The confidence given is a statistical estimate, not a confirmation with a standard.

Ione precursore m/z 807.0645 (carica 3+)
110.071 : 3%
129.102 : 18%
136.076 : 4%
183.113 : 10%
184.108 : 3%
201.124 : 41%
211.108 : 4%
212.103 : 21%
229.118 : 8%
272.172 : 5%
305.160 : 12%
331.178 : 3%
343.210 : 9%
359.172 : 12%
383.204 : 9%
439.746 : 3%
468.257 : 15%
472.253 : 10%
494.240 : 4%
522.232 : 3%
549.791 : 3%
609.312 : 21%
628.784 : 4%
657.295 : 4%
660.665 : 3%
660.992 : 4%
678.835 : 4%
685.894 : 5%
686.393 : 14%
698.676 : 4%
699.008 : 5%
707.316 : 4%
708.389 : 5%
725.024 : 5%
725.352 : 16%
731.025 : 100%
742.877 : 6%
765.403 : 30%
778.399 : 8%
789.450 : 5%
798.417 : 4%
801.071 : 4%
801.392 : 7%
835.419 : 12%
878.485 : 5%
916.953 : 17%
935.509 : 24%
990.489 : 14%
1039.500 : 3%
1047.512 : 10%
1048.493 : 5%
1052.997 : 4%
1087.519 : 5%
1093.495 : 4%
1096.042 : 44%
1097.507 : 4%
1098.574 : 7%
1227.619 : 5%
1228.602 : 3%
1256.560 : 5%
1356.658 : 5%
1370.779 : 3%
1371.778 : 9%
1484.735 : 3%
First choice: EVPNFYNAKEEYGIGVHEAPR
Est. probability: 99%
Modifications: none; Precursor error: +4.6 ppm; Share of listed intensity explained: 77%; Bonds covered: 18 of 20; Protein match: Coenzyme F420 hydrogenase subunit alpha (HNP90_000208, A0A7J9PEZ3); Residues: 318-338; Measured neutral mass: 2418.172 Da
Assignments: y19+++ at 731.025, y19++ at 1096.042, a2 at 201.124, y7 at 765.403, y9 at 935.509, y5 at 609.312, internal PN at 212.103, y16++ at 916.953, y9++ at 468.257, y17++ at 990.489, y5++ at 305.160, internal PNF at 359.172, y15++ at 835.419, y18++ at 1047.512, y4 at 472.253, y7++ at 383.204, y3 at 343.210, y14++ at 778.399, b2 at 229.118, y10 at 1098.574, p-NH3+++ at 801.392, y13++ at 742.877, y2 at 272.172, y12 at 1356.658, y11 at 1227.619, y18+++ 13C at 699.008, y19-NH3++ at 1087.519, y6 at 708.389, y8 at 878.485, immonium Y at 136.076, internal PNFYNA at 707.316, b2-H2O at 211.108, y18+++ at 698.676, y12++ at 678.835, immonium H at 110.071, internal PN-CO at 184.108, y8++ at 439.746, y10++ at 549.791

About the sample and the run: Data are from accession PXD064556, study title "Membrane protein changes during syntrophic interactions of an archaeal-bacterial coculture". Organisms in this study: Nitratidesulfovibrio vulgaris str. Hildenborough and Methanococcus maripaludis S2. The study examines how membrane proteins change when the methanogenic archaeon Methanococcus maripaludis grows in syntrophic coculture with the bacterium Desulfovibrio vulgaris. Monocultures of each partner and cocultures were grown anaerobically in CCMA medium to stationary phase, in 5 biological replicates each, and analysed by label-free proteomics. Conditions of this sample: treatment: monoculture; material: whole cells; medium: CCMA medium, anaerobic, 37 °C; time: stationary phase. Cleaved with trypsin. Fragment spectra were generated by HCD and measured on Orbitrap Exploris 480.